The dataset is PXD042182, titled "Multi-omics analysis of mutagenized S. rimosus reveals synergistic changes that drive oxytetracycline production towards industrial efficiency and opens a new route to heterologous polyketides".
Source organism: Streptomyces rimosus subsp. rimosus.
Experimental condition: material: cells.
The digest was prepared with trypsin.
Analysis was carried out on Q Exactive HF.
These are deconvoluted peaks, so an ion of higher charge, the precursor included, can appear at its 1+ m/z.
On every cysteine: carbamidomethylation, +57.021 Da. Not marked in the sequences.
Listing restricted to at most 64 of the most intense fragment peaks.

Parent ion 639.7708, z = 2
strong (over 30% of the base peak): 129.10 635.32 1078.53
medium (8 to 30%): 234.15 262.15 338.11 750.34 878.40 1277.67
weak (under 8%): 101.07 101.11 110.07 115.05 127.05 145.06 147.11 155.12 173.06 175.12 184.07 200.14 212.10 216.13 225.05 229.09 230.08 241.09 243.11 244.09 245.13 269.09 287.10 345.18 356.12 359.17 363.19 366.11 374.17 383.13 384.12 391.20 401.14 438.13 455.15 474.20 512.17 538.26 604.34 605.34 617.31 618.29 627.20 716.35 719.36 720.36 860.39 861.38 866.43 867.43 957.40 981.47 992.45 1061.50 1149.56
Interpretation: GDGGNQDPFESR
Conf.: 99%
Elemental formula: C51H75N17O22
Monoisotopic mass: 1277.5273 Da
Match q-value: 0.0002
Taxon: Streptomyces rimosus
Stretches of unproven order: G1-D2
What each peak is:
imm(Q): 101.07
GG internal: 115.05
a2: 145.06
b2: 173.06
y1: 175.12
GGN internal: 229.09
b3: 230.08
NQ internal: 243.11
QD internal: 244.09
y2-NH3: 245.13
y2: 262.15
b4-H2O: 269.09
b4: 287.10
y3-NH3: 374.17
b5-H2O: 383.13
b5-NH3: 384.12
y3: 391.20
b5: 401.14
b6-NH3: 512.17
y4: 538.26
y5-H2O: 617.31
y5-NH3: 618.29
b7-NH3: 627.20
y5: 635.32
y6: 750.34
y7-H2O: 860.39
y7-NH3: 861.38
y7: 878.40
y8: 992.45